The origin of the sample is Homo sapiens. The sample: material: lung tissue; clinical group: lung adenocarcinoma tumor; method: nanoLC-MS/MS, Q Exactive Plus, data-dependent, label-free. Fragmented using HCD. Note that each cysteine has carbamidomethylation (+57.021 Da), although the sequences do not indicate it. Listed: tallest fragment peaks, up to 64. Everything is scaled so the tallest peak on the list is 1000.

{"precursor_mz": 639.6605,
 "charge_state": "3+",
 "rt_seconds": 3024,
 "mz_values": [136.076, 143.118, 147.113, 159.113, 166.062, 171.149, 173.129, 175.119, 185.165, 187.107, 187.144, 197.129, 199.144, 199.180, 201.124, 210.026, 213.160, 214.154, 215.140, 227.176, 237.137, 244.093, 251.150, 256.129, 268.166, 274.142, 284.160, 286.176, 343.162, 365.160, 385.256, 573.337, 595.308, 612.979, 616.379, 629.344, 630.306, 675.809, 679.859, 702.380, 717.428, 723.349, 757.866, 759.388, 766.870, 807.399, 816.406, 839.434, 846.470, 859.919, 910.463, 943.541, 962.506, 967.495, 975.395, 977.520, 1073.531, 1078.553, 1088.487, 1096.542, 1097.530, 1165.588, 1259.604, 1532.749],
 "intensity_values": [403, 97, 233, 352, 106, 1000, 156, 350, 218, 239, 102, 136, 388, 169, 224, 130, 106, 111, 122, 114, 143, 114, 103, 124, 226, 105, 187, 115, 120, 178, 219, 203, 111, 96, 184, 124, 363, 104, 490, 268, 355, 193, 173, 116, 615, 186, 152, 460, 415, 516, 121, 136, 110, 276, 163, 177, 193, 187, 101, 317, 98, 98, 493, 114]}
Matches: {"VVSVSSVYEQHESTPLR": 0.99}
Molecular formula: C83H133N23O29
Error: -2.2 ppm
Intensity explained: 56%
Observed mass: 1915.960 Da
Ion assignments: 175.119: y1 | 385.256: y3 | 573.337: y5 | 702.380: y6 | 839.434: y7 | 967.495: y8 | 1096.542: y9 | 1259.604: y10 | 630.306: y10^2 | 723.349: y12^2 | 816.406: y14^2 | 859.919: y15^2 | 199.144: b2 | 286.176: b3 | 1078.553: b10 | 766.870: b14^2 | 807.399: y14-H2O^2 | 268.166: b3-H2O | 757.866: b14-H2O^2 | 171.149: a2 | 159.113: internal VS-CO | 187.107: internal VS | 256.129: internal SVS-H2O | 274.142: internal SVS | 136.076: imm. Y